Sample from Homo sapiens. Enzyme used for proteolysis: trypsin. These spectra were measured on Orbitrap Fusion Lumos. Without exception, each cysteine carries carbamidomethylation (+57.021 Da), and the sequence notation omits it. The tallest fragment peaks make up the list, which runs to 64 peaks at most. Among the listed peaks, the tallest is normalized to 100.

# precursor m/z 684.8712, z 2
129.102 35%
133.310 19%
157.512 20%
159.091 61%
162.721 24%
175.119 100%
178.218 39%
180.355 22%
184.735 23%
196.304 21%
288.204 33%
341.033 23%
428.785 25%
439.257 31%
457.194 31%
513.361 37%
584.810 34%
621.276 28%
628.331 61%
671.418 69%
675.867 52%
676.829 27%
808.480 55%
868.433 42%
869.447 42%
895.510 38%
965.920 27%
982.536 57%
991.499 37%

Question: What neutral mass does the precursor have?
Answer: 1367.728 Da, from (m/z − 1.00728) × 2.

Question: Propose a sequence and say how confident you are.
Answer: LSWSSHGTPLKR
Certainty: very strong

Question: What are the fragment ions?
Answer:
m/z 159.091: imm(W)
m/z 175.119: y1
m/z 439.257: y8-H2O^2+
m/z 584.810: y10^2+
m/z 628.331: y11^2+
m/z 671.418: y6
m/z 675.867: parent-H2O^2+
m/z 808.480: y7
m/z 895.510: y8
m/z 982.536: y9

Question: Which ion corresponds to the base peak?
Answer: Ion: y1. m/z: 175.119. Corresponds to the last residue (R), charge 1+.